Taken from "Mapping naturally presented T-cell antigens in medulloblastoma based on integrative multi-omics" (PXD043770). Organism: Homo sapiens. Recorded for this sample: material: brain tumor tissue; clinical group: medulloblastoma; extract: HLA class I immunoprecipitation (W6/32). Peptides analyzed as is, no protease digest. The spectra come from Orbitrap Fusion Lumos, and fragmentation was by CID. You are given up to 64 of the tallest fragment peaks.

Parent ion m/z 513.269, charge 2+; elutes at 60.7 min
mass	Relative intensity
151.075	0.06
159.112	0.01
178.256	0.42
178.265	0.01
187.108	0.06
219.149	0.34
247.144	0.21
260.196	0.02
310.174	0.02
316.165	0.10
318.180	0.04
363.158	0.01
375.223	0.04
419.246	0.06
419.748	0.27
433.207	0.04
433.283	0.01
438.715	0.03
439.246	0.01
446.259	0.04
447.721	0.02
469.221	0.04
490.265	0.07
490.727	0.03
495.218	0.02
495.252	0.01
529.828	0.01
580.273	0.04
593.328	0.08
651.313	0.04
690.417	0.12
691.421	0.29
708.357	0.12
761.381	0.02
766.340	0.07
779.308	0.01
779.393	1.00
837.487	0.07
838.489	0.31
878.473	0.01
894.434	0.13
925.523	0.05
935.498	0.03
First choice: FVADFADKL
Assignment confidence: firm, 99%
Backbone bonds with an ion: 7 of 8
Source protein: ATP synthase peripheral stalk subunit b, mitochondrial (ATP5PB, P24539)
Stretches of unproven order: F1-V2
Assigned peaks:
ion	m/z
y2	260.196
y3	375.223
y4	446.259
y5	593.328
y6	708.357
y7	779.393
b2	247.144
b3	318.180
b4	433.207
b5	580.273
b6	651.313
b7	766.340
b8	894.434
b8(2+)	447.721
y7-H2O	761.381
b8-H2O(2+)	438.715
a2	219.149